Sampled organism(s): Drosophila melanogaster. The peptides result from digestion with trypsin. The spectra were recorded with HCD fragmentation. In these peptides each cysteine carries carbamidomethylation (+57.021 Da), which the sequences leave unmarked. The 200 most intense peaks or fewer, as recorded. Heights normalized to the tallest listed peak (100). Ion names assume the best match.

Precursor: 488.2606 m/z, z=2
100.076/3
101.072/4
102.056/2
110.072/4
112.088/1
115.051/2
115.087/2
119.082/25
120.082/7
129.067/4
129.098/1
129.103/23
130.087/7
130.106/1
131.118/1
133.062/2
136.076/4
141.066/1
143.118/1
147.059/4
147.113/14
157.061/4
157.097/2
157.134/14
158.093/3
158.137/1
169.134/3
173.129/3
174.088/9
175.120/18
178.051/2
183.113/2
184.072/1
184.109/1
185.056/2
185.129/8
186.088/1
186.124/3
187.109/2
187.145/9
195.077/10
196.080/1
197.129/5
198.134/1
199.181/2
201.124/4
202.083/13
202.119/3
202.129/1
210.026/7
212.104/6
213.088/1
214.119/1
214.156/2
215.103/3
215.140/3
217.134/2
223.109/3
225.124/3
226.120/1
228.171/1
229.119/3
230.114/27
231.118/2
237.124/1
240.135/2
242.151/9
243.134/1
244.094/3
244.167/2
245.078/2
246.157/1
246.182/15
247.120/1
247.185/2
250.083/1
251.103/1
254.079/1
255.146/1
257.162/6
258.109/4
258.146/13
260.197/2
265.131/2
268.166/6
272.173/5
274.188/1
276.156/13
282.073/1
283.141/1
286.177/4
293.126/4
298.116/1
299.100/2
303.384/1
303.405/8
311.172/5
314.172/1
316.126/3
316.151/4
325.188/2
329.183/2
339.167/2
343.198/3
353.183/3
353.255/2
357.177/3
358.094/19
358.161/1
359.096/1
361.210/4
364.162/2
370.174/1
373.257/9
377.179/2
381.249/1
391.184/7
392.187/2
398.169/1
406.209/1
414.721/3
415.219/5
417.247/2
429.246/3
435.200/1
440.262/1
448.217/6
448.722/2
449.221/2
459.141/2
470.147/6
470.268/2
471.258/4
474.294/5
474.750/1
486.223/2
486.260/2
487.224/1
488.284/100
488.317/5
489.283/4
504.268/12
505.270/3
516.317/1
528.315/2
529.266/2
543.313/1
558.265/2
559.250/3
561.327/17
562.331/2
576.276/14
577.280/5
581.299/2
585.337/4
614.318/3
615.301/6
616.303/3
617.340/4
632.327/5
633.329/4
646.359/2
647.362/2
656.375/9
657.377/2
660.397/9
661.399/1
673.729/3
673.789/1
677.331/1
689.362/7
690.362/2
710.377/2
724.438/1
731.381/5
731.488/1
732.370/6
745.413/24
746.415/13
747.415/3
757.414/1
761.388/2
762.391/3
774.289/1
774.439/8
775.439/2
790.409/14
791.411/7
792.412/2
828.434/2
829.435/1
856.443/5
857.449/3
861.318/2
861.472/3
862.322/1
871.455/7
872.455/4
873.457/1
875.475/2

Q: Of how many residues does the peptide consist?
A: It has 9 residues.

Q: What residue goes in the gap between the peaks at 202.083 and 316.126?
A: Delta = 114.043; match: asparagine (N) (residue mass 114.043).

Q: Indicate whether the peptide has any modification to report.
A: Nope.

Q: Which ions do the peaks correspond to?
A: 147.113 = y1 +K; 246.182 = y2 +V; 361.210 = y3 +D; 474.294 = y4 +L; 561.327 = y5 +S; 660.397 = y6 +V; 774.439 = y7 +N; 861.472 = y8 +S; 202.083 = b2 +NS; 316.126 = b3 +N; 129.103 = y1-H2O; 130.087 = y1-NH3; 228.171 = y2-H2O; 343.198 = y3-H2O; 543.313 = y5-H2O; 757.414 = y7-NH3; 184.072 = b2-H2O; 185.056 = b2-NH3; 298.116 = b3-H2O; 299.100 = b3-NH3; 398.169 = b4-NH3; 174.088 = a2; 130.106 = y1-H2O isotope; 247.185 = y2 isotope; 562.331 = y5 isotope; 661.399 = y6 isotope; 775.439 = y7 isotope

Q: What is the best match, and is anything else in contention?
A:
* NSNVSLDVK: very strong, 99%
Probably co-isolated: ALTIQASDR, charge 2, m/z 487.77; its peaks: 175.120 = y1; 185.129 = b2; 286.177 = b3; 377.179 = y3; 448.217 = y4; 576.276 = y5; 689.362 = y6; 790.409 = y7